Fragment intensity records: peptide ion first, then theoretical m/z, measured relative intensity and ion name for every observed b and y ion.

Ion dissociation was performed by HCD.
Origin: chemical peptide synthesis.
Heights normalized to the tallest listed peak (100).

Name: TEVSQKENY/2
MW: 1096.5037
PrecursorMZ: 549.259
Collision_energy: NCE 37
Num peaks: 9
182.081 18 y1
231.098 100 b2
296.124 3 y2
330.166 5 b3
553.262 24 y4
681.320 6 y5
768.352 19 y6
802.394 4 b7
867.421 10 y7

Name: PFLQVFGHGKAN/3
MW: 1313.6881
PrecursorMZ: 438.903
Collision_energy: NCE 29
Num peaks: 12
133.061 33 y1
245.128 82 b2
292.151 31 y6++
365.685 26 y7++
389.214 75 y4
486.271 100 b4
535.791 34 y10++
583.295 76 y6
609.325 42 y11++
730.363 83 y7
829.432 69 y8
957.490 33 y9

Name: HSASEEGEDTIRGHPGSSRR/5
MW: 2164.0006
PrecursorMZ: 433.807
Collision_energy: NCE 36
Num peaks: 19
175.119 47 y1
220.458 6 y6+++
225.098 62 b2
281.656 7 y5++
296.135 22 b3
330.183 100 y6++
383.167 29 b4
408.562 25 y11+++
427.223 11 y8++
446.904 22 y12+++
489.919 10 y13+++
505.284 6 y4
508.926 25 y14+++
512.210 26 b5
551.940 2 y15+++
562.306 8 y5
612.339 2 y11++
659.358 15 y6
669.853 4 y12++

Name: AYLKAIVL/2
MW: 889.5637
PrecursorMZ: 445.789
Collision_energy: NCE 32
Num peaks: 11
132.102 100 y1
231.170 25 y2
235.108 45 b2
348.192 21 b3
476.287 24 b4
543.386 15 y5
547.324 80 b5
656.471 16 y6
660.408 82 b6
759.476 15 b7
819.534 3 y7

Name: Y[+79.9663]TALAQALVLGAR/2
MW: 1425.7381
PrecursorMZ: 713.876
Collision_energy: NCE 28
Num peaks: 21
175.119 3 y1
246.156 2 y2
303.178 17 y3
345.085 11 b2
414.259 1 y8++
416.122 31 b3
416.262 23 y4
506.319 1 y10++
515.330 19 y5
529.206 12 b4
541.838 1 y11++
600.243 8 b5
628.414 22 y6
699.451 39 y7
728.302 4 b6
799.339 5 b7
827.510 54 y8
898.547 100 y9
912.423 2 b8
1011.631 34 y10
1082.668 19 y11

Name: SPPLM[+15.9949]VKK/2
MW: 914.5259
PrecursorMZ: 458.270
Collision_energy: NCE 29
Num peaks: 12
147.113 7 y1
185.092 28 b2
275.208 1 y2
282.145 2 b3
366.228 14 y6++
374.276 2 y3
414.754 38 y7++
521.312 4 y4
634.396 7 y5
641.333 2 b6
731.448 100 y6
828.501 1 y7

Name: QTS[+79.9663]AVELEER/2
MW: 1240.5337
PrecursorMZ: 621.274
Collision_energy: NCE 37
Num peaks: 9
175.119 31 y1
230.114 4 b2
304.162 41 y2
397.112 2 b3
433.204 19 y3
546.288 44 y4
675.331 100 y5
774.399 60 y6
845.436 25 y7

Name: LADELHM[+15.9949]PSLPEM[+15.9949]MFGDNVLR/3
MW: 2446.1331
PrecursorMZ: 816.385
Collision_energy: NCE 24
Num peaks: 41
175.119 8 y1
185.128 6 b2
288.203 5 y2
300.155 2 b3
387.271 3 y3
410.719 2 y7++
476.239 1 y8++
501.314 9 y4
505.734 6 b9++
542.282 1 b5
549.757 6 y9++
562.276 2 b10++
610.803 1 b11++
616.341 7 y5
662.805 100 y11++
673.363 43 y6
675.324 4 b12++
679.341 8 b6
719.347 5 y12++
748.842 12 b13++
811.389 13 y14++
814.362 9 b14++
820.431 38 y7
826.376 13 b7
884.907 3 y15++
887.896 4 b15++
923.429 1 b8
951.472 15 y8
953.436 3 y16++
1009.978 1 y17++
1010.461 8 b9
1074.500 1 y18++
1080.476 1 b19++
1098.507 8 y9
1123.545 47 b10
1132.013 5 y19++
1227.550 4 y10
1324.602 14 y11
1349.641 3 b12
1437.687 1 y12
1627.716 1 b14